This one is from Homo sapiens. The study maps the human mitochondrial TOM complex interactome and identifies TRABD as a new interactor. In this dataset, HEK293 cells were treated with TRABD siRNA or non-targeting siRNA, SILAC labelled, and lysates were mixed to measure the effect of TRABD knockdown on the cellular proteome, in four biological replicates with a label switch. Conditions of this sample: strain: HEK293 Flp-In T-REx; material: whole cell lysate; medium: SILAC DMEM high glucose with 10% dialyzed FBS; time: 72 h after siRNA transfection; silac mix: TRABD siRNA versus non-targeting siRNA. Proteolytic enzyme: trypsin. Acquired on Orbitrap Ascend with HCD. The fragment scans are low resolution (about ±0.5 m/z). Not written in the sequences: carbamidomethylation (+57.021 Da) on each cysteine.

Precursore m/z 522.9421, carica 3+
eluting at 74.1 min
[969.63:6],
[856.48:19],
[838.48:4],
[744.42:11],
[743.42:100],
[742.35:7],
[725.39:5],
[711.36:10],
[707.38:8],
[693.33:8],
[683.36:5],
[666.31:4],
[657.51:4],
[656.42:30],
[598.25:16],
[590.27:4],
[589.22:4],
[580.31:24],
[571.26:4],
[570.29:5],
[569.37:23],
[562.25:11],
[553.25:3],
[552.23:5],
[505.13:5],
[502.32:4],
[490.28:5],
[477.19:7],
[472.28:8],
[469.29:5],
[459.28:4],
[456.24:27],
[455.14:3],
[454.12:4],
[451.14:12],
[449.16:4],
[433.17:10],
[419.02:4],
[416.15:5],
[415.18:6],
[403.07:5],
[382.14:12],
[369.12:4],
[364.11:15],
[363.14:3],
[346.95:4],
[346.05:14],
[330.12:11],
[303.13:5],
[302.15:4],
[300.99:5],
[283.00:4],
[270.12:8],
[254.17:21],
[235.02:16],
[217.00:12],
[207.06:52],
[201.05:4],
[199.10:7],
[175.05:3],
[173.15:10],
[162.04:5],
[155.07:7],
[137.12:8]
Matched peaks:
- y7, 743.42
- a2, 207.06
- y6, 656.42
- y4, 456.24
- b5-H2O, 580.31
- y5, 569.37
- y2, 254.17
- y8, 856.48
- b2, 235.02
- b5, 598.25
- b3-H2O, 364.11
- b3, 382.14
- b4-H2O, 451.14
- b2-H2O, 217.00
- y7 isotope, 744.42
- b6, 711.36
- y1-H2O, 137.12
- b6-H2O, 693.33
- y1, 155.07
- y9, 969.63
- b4, 469.29
- y7-H2O, 725.39
- a6, 683.36
- y3, 369.12
- y8-H2O, 838.48
Possible peptides:
  SFFSEIISSISDVK[+8.0142] [secure]
PTMs: a heavy SILAC label on K14; Calculated monoisotopic mass: 1565.8068 Da; Mass error: -1.5 ppm; Cleavages seen: 12 of 13; Neutral mass: 1565.804 Da; Residues the ladder does not order: S1-F2